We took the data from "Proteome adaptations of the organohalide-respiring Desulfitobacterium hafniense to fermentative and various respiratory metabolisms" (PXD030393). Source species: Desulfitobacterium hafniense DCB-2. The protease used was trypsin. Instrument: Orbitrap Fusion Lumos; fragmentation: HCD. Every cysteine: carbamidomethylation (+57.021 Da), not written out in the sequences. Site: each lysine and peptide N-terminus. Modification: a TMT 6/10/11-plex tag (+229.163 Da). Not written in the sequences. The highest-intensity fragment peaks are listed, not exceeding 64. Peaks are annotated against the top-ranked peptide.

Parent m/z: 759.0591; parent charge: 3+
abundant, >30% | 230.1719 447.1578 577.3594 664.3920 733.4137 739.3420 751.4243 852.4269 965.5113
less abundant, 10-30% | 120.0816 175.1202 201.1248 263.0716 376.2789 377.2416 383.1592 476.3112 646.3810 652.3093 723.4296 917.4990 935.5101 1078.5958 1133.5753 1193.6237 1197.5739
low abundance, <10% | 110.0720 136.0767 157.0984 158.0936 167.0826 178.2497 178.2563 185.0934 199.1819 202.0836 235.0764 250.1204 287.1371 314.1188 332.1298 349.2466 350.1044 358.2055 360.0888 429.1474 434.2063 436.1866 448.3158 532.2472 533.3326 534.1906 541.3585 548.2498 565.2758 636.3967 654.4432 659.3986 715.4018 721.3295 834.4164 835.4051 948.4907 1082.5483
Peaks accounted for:
175.12 → y1 +R
565.28 → y4 +NFE
652.31 → y5 +S
739.34 → y6 +S
852.43 → y7 +I
965.51 → y8 +L
1078.60 → y9 +I
1193.62 → y10 +D
377.24 → b1 +F
476.31 → b2 +V
577.36 → b3 +T
664.39 → b4 +S
751.42 → b5 +S
935.51 → b7 +PS
1082.55 → b8 +M[+15.9949]
1197.57 → b9 +D
158.09 → y1-NH3
287.14 → y2-NH3
434.21 → y3-NH3
548.25 → y4-NH3
721.33 → y6-H2O
834.42 → y7-H2O
835.41 → y7-NH3
948.49 → y8-NH3
646.38 → b4-H2O
733.41 → b5-H2O
917.50 → b7-H2O
1133.58 → b9-CH4SO
349.25 → a1
448.32 → a2
636.40 → a4
723.43 → a5
157.10 → int. SP-CO
167.08 → int. SP-H2O
185.09 → int. SP
201.12 → int. VT
202.08 → int. SN
235.08 → int. SM[+15.9949]
263.07 → int. M[+15.9949]D
314.12 → int. PSM[+15.9949]-H2O
332.13 → int. PSM[+15.9949]
350.10 → int. SM[+15.9949]D
436.19 → int. SSNF
447.16 → int. PSM[+15.9949]D
120.08 → imm F
230.17 → tag ion
Proposed sequence: FVTSSPSM[+15.9949]DILISSNFER
Conf.: secure
Formula: C97[13C]4H160N23[15N]O33S; Error: +6.6 ppm; Protein match: Threonine synthase (Dhaf_3053, B8G015); Taxon: Desulfitobacterium hafniense; Measured neutral mass: 2274.155 Da; Order taken from the database: P6-S7, N15-E17